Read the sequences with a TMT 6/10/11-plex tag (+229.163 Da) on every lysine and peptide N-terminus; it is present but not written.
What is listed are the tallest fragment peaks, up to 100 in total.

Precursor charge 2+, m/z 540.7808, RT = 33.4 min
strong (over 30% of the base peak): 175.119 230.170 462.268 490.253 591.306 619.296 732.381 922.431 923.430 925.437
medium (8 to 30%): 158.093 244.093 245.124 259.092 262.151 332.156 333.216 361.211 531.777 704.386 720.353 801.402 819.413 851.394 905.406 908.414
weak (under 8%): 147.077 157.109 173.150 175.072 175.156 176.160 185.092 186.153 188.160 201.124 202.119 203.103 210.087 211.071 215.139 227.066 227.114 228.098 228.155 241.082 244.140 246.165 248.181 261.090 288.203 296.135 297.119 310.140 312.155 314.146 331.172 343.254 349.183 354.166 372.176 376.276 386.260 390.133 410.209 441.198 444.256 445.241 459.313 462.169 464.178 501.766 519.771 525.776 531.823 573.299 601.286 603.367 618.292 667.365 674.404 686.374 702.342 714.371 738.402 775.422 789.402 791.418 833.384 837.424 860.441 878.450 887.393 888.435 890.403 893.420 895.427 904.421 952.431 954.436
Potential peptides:
- MEELSSR - 99%
PTMs: only the fixed ones
Error: -1.3 ppm
Intensity explained: 63%
Backbone bonds with an ion: 6 of 6
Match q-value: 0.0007
Observed mass: 1079.547 Da
Order not shown by the fragments: none
Assignments: 175.119 -> y1; 262.151 -> y2; 349.183 -> y3; 462.268 -> y4; 591.306 -> y5; 720.353 -> y6; 361.211 -> b1; 490.253 -> b2; 619.296 -> b3; 732.381 -> b4; 819.413 -> b5; 157.109 -> y1-H2O; 158.093 -> y1-NH3; 244.140 -> y2-H2O; 245.124 -> y2-NH3; 331.172 -> y3-H2O; 332.156 -> y3-NH3; 444.256 -> y4-H2O; 445.241 -> y4-NH3; 573.299 -> y5-H2O; 702.342 -> y6-H2O; 601.286 -> b3-H2O; 714.371 -> b4-H2O; 801.402 -> b5-H2O; 888.435 -> b6-H2O; 333.216 -> a1; 704.386 -> a4; 791.418 -> a5; 531.777 -> p-H2O 2+; 147.077 -> int SS-CO; 175.072 -> int SS; 201.124 -> int LS; 241.082 -> int EE-H2O; 259.092 -> int EE; 354.166 -> int EEL-H2O; 372.176 -> int EEL; 230.170 -> intact tag

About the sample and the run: Sample: Drosophila melanogaster. Sample conditions: run type: fraction series; strain: w1118; material: thorax (skeletal muscle), male; mixed conditions: age 1 week and 8 weeks; fraction: 7. The peptides result from digestion with trypsin. Precursors were fragmented using HCD; instrument: Orbitrap Fusion.